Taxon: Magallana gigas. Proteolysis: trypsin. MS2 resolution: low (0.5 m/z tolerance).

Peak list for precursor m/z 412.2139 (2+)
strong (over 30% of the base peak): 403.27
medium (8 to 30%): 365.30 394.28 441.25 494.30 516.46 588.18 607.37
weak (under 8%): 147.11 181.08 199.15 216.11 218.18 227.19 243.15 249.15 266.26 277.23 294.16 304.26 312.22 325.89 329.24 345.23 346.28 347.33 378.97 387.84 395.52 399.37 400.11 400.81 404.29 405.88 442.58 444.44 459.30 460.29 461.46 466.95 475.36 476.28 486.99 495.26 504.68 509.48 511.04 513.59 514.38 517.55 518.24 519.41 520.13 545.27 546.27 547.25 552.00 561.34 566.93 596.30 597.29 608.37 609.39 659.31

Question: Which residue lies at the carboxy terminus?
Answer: Lysine [K].

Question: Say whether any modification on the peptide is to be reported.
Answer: Modifications to report: none.

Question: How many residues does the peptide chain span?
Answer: It has 7 residues.

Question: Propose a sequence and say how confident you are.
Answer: ESLEFAK
Posterior probability: 0.99
Other candidates: none close

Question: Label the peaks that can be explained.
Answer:
218.18,y2+
365.30,y3+
494.30,y4+
607.37,y5+
459.30,b4+
199.15,b2-H2O+
312.22,b3-H2O+
441.25,b4-H2O+
588.18,b5-H2O+
659.31,b6-H2O+
403.27,precursor-H2O++
495.26,y4+ isotope
608.37,y5+ isotope

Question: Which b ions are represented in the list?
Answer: b4.

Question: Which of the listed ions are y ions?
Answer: y2, y3, y4 and y5.